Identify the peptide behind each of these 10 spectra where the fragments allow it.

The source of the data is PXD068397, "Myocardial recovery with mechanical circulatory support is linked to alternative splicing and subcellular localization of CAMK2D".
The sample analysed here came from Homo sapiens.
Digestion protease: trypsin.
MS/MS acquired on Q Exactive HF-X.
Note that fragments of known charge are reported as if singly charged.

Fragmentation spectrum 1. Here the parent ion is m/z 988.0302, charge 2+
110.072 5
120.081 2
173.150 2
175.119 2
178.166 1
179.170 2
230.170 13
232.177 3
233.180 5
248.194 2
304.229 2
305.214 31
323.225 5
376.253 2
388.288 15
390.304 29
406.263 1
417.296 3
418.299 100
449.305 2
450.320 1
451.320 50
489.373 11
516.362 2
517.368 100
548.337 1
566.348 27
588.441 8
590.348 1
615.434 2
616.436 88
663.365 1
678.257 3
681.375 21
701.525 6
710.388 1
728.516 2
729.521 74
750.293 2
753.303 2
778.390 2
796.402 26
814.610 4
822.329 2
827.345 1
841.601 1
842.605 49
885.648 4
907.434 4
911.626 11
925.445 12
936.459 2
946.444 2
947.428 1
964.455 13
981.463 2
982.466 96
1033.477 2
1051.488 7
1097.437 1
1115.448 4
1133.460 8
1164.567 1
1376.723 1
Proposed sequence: [+304.2071]-LVVLLC[+47.9847]GEDDDK[+304.2071] (0.40) / none of these (0.60)
Explained peaks: y1 (451.320), y2 (566.348), y3 (681.375), y4 (796.402), y5 (925.445), y6 (982.466), y7 (1133.460), b1 (418.299), b2 (517.368), b3 (616.436), b4 (729.521), b5 (842.605), y2-H2O (548.337), y3-H2O (663.365), y4-H2O (778.390), y5-H2O (907.434), y6-H2O (964.455), y7-H2O (1115.448), a1 (390.304), a2 (489.373), a3 (588.441), a4 (701.525), a5 (814.610), intact tag (305.214)

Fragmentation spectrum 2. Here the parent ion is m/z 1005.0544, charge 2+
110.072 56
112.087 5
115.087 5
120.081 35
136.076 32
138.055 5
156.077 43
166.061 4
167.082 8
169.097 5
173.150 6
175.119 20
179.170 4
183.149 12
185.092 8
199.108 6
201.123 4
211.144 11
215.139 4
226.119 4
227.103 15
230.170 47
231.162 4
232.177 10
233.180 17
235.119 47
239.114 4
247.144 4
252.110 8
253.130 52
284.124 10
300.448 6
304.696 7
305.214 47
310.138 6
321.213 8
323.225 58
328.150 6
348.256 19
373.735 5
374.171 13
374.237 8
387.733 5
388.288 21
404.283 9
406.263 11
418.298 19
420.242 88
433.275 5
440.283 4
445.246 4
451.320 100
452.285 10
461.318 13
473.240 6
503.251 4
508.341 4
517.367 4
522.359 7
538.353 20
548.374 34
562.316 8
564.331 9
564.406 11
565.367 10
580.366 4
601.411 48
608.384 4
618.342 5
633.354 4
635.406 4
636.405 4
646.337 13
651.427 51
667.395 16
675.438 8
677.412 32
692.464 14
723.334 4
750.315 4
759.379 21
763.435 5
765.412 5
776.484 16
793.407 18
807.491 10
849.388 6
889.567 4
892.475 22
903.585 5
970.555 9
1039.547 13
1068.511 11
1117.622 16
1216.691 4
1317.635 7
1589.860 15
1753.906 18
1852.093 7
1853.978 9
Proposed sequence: [+304.2071]-DPEFVFYDQLK[+304.2071] (0.90)
Theoretical neutral mass: 2008.0803 Da | Organism: Homo sapiens | Residues whose order the peaks leave open: P2-E3
Explained peaks: y1 (451.320), y2 (564.406), y3 (692.464), y4 (807.491), y5 (970.555), y6 (1117.622), y7 (1216.691), y10 (1589.860), b1 (420.242), b3 (646.337), b4 (793.407), b5 (892.475), b6 (1039.547), b8 (1317.635), y3-NH3 (675.438), a3 (618.342), a4 (765.412), internal PEF (374.171), internal PEFV (473.240), imm F (120.081), imm Y (136.076), intact tag (305.214)

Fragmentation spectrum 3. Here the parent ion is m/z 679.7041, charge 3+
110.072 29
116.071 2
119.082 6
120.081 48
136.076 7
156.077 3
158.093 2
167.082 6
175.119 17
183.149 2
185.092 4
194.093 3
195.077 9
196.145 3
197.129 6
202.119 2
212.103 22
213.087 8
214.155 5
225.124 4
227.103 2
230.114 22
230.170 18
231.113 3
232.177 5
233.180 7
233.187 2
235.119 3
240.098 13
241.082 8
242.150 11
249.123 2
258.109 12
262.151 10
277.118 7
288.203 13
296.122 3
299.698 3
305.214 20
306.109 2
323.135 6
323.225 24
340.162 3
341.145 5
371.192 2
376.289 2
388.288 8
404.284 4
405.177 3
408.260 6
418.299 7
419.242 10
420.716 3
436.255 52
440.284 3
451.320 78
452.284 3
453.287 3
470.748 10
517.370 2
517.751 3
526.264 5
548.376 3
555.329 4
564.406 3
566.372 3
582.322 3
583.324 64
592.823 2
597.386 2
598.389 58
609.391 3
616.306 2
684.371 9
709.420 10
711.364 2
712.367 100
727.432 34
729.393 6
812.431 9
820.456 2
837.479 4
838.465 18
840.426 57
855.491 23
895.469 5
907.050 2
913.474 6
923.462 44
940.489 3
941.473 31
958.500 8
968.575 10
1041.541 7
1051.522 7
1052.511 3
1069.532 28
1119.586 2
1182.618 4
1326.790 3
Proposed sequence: [+304.2071]-MFEQTQIQEFK[+304.2071] (0.99)
Theoretical neutral mass: 2036.0898 Da | Organism: Homo sapiens | Residues whose order the peaks leave open: none
Explained peaks: y1 (451.320), y2 (598.389), y2++ (299.698), y3 (727.432), y4 (855.491), y5 (968.575), b1 (436.255), b2 (583.324), b3 (712.367), b4 (840.426), b5 (941.473), b6 (1069.532), b7 (1182.618), y3-H2O (709.420), y4-H2O (837.479), y4-NH3 (838.465), y4-H2O++ (419.242), b5-H2O (923.462), b6-H2O (1051.522), b6-NH3 (1052.511), a1 (408.260), a2 (555.329), a3 (684.371), a4 (812.431), a5 (913.474), a6 (1041.541), internal QT-CO (202.119), internal QT-H2O (212.103), internal QI-CO (214.155), internal QT (230.114), internal EQ-H2O (240.098), internal QI (242.150), internal FE-CO (249.123), internal EQ (258.109), internal FE (277.118), internal IQE (371.192), internal FEQ (405.177), imm F (120.081), intact tag (305.214)

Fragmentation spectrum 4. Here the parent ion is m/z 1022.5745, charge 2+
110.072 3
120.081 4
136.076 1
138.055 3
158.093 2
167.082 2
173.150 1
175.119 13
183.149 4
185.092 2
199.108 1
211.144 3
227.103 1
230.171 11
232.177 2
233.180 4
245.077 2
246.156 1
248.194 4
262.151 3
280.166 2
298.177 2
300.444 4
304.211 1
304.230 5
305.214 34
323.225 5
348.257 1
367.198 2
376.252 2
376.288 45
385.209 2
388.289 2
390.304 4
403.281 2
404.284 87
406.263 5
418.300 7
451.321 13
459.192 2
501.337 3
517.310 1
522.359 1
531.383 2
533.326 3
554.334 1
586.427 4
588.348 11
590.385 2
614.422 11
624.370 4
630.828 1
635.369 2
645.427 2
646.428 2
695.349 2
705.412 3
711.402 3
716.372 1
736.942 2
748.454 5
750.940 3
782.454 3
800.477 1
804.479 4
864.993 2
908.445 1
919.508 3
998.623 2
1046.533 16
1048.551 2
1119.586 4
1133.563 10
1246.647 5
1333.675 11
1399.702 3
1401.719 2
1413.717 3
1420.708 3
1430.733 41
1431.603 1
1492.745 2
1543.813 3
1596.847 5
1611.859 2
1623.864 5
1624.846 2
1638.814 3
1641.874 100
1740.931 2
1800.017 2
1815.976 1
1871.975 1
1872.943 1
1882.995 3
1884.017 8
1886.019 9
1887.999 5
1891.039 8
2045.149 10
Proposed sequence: [+304.2071]-VPLPSLSPTMQ[+0.9840]AGTIAR (0.95)
Theoretical neutral mass: 2043.1359 Da | Organism: Homo sapiens | Residues whose order the peaks leave open: P8-Q11, G13-I15
Explained peaks: y1 (175.119), y2 (246.156), y5 (517.310), y6 (588.348), y10 (1046.533), y11 (1133.563), y12 (1246.647), y13 (1333.675), y14 (1430.733), y15 (1543.813), b1 (404.284), b2 (501.337), b3 (614.422), b7 (998.623), y1-NH3 (158.093), y14-NH3 (1413.717), a1 (376.288), a3 (586.427), internal PS-H2O (167.082), internal PL-CO (183.149), internal PS (185.092), internal PT (199.108), internal PL (211.144), internal LPS-H2O (280.166), internal LPS (298.177), internal PSLS (385.209), internal PTMQ[+0.9840] (459.192), intact tag (305.214)

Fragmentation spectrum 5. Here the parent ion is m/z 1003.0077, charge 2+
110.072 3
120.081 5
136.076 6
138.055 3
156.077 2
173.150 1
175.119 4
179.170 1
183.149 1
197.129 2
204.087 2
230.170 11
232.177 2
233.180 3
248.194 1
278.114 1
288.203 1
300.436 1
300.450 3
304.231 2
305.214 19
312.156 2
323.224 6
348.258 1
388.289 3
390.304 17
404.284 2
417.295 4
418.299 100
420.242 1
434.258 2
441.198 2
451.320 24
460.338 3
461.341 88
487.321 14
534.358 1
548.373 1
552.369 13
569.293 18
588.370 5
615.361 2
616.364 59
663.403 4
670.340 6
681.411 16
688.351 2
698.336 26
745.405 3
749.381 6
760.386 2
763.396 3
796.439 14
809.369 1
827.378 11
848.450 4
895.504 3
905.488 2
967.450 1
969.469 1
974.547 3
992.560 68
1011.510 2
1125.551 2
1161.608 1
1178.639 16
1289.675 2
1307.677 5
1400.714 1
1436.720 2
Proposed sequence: [+304.2071]-LC[+47.9847]EEWPVDETK[+304.2071] (0.40) / none of these (0.60)
Explained peaks: y1 (451.320), y2 (552.369), y3 (681.411), y4 (796.439), y5 (895.504), y6 (992.560), y7 (1178.639), y8 (1307.677), y9 (1436.720), b1 (418.299), b2 (569.293), b3 (698.336), b4 (827.378), y2-H2O (534.358), y3-H2O (663.403), y6-H2O (974.547), y7-NH3 (1161.608), y8-H2O (1289.675), b4-H2O (809.369), a1 (390.304), a3 (670.340), internal PV (197.129), internal PVD (312.156), internal PVDE (441.198), intact tag (305.214)

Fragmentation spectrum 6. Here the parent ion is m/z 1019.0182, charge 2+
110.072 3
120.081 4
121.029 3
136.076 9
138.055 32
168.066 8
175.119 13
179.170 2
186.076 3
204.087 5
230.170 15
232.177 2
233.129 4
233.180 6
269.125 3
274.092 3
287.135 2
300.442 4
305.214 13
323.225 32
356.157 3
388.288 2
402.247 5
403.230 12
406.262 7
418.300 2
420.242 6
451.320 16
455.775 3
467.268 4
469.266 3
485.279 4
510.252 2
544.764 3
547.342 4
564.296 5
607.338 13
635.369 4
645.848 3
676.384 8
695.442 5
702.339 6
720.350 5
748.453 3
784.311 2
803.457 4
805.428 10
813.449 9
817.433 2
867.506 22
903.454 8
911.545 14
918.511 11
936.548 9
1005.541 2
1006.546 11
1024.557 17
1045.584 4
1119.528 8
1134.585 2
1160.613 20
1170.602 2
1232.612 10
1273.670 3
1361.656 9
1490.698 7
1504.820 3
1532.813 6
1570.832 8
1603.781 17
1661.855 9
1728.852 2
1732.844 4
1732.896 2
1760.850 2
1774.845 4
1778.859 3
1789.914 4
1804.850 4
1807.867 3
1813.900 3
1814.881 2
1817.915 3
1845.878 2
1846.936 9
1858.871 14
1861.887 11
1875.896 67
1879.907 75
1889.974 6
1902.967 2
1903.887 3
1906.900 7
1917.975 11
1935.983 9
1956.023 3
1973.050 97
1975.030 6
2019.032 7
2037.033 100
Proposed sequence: [+304.2071]-ELEEISERLEEAGGAT (0.99)
Theoretical neutral mass: 2036.0234 Da | Residues whose order the peaks leave open: L9-E10
Explained peaks: y9 (903.454), y11 (1119.528), y12 (1232.612), y13 (1361.656), y14 (1490.698), y15 (1603.781), b2 (547.342), b3 (676.384), b4 (805.428), b5 (918.511), b6 (1005.541), b7 (1134.585), b8++ (645.848), b10 (1532.813), b11 (1661.855), b12 (1732.896), b13 (1789.914), b14 (1846.936), b15 (1917.975), y4-H2O (287.135), b8-NH3 (1273.670), a1 (406.262), a10 (1504.820), a15 (1889.974), p (2037.033), intact tag (305.214)

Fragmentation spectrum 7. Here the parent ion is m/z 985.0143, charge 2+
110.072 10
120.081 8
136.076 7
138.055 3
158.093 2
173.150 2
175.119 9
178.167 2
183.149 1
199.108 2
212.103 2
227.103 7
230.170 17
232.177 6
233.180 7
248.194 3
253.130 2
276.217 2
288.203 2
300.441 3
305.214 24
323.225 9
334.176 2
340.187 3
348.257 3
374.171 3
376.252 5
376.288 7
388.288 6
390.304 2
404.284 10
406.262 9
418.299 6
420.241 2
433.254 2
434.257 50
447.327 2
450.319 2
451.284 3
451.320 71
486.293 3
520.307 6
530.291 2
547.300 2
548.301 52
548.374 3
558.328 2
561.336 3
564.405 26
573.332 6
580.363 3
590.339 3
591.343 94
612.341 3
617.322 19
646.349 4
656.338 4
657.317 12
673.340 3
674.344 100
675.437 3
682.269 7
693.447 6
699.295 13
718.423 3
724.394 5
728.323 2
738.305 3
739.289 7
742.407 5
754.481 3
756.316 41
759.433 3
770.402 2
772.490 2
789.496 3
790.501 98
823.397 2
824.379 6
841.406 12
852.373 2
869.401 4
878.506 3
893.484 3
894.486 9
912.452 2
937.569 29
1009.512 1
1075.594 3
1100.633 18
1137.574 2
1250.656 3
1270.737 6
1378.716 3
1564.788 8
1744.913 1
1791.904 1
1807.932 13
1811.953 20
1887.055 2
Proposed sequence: [+304.2071]-ENC[+47.9847]GIYFPEIK[+304.2071] (0.40) / none of these (0.60)
Explained peaks: y1 (451.320), y2 (564.405), y3 (693.447), y4 (790.501), y5 (937.569), y6 (1100.633), y8 (1270.737), b1 (434.257), b2 (548.301), b3 (699.295), b4 (756.316), b5 (869.401), y3-H2O (675.437), y4-H2O (772.490), b2-H2O (530.291), b3-NH3 (682.269), b4-H2O (738.305), b4-NH3 (739.289), b5-NH3 (852.373), a1 (406.262), a2 (520.307), a4 (728.323), a5 (841.406), internal PE-CO (199.108), internal PE (227.103), internal GIY (334.176), internal PEI (340.187), internal FPE (374.171), imm F (120.081), imm Y (136.076), intact tag (305.214)

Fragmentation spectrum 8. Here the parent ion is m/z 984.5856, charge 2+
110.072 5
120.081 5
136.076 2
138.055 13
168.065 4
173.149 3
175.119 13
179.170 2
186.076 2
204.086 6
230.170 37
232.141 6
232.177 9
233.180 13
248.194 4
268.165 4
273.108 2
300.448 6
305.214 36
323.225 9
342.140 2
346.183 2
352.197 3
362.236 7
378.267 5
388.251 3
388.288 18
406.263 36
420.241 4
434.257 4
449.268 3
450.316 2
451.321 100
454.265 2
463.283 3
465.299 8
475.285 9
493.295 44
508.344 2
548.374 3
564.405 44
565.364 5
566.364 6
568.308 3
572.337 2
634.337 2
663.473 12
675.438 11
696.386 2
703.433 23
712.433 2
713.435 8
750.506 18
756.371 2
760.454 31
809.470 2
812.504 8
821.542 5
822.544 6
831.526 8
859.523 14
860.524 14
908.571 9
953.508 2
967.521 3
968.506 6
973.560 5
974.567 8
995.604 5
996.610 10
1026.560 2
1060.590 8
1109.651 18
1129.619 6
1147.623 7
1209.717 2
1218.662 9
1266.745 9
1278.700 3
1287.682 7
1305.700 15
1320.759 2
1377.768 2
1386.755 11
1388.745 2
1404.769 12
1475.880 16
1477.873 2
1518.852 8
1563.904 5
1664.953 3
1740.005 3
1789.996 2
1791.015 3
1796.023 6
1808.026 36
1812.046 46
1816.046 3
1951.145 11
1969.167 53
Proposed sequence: [+304.2071]-TSPLGVNSSASVIK[+304.2071] (0.99)
Theoretical neutral mass: 1967.1548 Da | Organism: Homo sapiens | Residues whose order the peaks leave open: P3-L4
Explained peaks: y1 (451.321), y2 (564.405), y3 (663.473), y4 (750.506), y5 (821.542), y6 (908.571), y7 (995.604), y8 (1109.651), y12 (1475.880), b1 (406.263), b2 (493.295), b4 (703.433), b5 (760.454), b6 (859.523), b7 (973.560), b8 (1060.590), b9 (1147.623), b10 (1218.662), b11 (1305.700), b12 (1404.769), b2-H2O (475.285), b3-H2O (572.337), b9-H2O (1129.619), b11-H2O (1287.682), b12-H2O (1386.755), a1 (378.267), a2 (465.299), a4 (675.438), a6 (831.526), internal PLG (268.165), internal PLGVNS (568.308), intact tag (305.214), b6 13C (860.524)

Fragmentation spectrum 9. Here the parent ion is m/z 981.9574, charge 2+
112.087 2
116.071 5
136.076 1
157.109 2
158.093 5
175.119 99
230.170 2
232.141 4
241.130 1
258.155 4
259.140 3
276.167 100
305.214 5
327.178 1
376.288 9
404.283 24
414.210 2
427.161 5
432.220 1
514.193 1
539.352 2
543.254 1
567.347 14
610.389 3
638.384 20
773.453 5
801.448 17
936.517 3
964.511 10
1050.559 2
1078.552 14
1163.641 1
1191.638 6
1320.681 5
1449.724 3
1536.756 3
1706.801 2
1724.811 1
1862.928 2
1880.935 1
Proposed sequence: [+304.2071]-VYAYYNLEESC[+47.9847]TR (0.40) / none of these (0.60)
Explained peaks: y1 (175.119), y2 (276.167), y3 (427.161), y4 (514.193), b1 (404.283), b2 (567.347), b3 (638.384), b4 (801.448), b5 (964.511), b6 (1078.552), b7 (1191.638), b8 (1320.681), b9 (1449.724), b10 (1536.756), y1-H2O (157.109), y1-NH3 (158.093), y2-H2O (258.155), y2-NH3 (259.140), a1 (376.288), a2 (539.352), a3 (610.389), a4 (773.453), a5 (936.517), a6 (1050.559), a7 (1163.641), imm R-NH3 (112.087), imm Y (136.076), intact tag (305.214)

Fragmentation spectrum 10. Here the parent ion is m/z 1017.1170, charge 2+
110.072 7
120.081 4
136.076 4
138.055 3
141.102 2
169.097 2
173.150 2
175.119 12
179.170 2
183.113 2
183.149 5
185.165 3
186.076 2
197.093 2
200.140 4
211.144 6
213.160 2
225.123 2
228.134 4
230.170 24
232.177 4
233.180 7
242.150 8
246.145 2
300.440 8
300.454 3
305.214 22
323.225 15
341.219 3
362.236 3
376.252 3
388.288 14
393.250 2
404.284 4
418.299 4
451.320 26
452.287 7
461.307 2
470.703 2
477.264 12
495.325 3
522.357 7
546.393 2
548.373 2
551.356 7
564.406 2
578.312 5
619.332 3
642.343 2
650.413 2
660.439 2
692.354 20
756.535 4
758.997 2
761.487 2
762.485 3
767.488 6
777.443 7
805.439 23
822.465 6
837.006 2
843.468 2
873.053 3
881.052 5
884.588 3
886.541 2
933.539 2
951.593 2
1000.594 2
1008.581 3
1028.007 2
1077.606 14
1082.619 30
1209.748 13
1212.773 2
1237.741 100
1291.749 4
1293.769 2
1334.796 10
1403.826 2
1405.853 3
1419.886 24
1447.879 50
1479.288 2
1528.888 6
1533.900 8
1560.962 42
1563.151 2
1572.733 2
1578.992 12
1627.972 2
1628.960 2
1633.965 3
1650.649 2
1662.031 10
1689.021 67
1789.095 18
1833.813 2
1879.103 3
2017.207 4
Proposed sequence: [+304.2071]-GDTNIK[+304.2071]PILQVIN (0.99)
Theoretical neutral mass: 2032.2178 Da | Organism: Homo sapiens | Residues whose order the peaks leave open: I12-N13
Explained peaks: y2 (246.145), b1 (362.236), b2 (477.264), b3 (578.312), b4 (692.354), b5 (805.439), b6 (1237.741), b7 (1334.796), b8 (1447.879), b9 (1560.962), b10 (1689.021), y2-H2O (228.134), a5 (777.443), a6 (1209.748), a8 (1419.886), internal PI-CO (183.149), internal VI-CO (185.165), internal PI (211.144), internal VI (213.160), internal LQ (242.150), internal LQV (341.219), internal PILQ (452.287), internal IK[+304.2071] (546.393), internal PILQV (551.356), internal NIK[+304.2071] (660.439), internal IK[+304.2071]PI (756.535), internal TNIK[+304.2071] (761.487), intact tag (305.214)